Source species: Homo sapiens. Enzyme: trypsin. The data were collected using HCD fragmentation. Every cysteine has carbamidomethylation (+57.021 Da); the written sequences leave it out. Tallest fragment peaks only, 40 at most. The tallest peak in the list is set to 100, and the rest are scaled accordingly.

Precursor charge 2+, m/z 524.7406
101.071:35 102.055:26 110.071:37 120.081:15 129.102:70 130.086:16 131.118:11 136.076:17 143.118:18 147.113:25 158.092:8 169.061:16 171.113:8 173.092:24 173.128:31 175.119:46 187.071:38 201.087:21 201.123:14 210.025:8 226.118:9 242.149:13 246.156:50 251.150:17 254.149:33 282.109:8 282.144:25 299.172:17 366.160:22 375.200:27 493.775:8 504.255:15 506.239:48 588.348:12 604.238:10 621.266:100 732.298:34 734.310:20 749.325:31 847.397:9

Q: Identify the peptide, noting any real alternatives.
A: EGLQN[Deamidated]MEAR
How sure: very strong

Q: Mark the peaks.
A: 175.119 is y1 | 246.156 is y2 | 375.200 is y3 | 506.239 is y4 | 621.266 is y5 | 749.325 is y6 | 187.071 is b2 | 158.092 is y1-NH3 | 604.238 is y5-NH3 | 732.298 is y6-NH3 | 366.160 is y6-H2O++ | 169.061 is b2-H2O | 282.144 is b3-H2O | 102.055 is a1 | 143.118 is int GL-CO | 171.113 is int GL | 173.092 is int EA-CO | 201.087 is int EA | 242.149 is int LQ | 299.172 is int GLQ | 101.071 is imm(Q)